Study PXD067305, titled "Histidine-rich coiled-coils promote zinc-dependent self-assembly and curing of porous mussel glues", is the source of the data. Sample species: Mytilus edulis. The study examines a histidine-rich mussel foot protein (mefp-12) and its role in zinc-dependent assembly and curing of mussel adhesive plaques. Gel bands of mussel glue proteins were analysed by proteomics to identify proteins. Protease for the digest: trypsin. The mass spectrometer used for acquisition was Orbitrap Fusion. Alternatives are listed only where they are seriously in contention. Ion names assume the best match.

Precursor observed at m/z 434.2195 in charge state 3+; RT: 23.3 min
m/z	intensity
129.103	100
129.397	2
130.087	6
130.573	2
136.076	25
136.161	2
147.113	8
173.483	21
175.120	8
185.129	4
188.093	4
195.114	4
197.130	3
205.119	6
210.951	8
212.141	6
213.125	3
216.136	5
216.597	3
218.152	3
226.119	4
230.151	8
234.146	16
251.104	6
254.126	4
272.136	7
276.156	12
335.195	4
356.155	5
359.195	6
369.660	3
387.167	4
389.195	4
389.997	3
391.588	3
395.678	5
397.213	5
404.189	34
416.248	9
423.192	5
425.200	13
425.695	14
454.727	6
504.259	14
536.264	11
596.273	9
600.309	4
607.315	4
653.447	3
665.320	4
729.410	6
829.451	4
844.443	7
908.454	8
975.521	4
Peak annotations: 147.113 (y1), 218.152 (y2), 607.315 (y5), 397.213 (y6²⁺), 908.454 (y7), 454.727 (y7²⁺), 536.264 (y8²⁺), 600.309 (y9²⁺), 230.151 (b2), 129.103 (y1-H2O), 130.087 (y1-NH3), 844.443 (y7-CH4SO), 504.259 (y8-CH4SO²⁺), 212.141 (b2-H2O), 213.125 (b2-NH3), 136.076 (imm(Y))
ID: TKYDK[Carboxymethyl]ELM[Oxidation]AK
ID confidence: 35%
Next best: TKYDKELM[Oxidation]AK[Carboxymethyl] 20%; something else 45%
Same sequence; the site is what is uncertain.
Observed mass: 1299.637 Da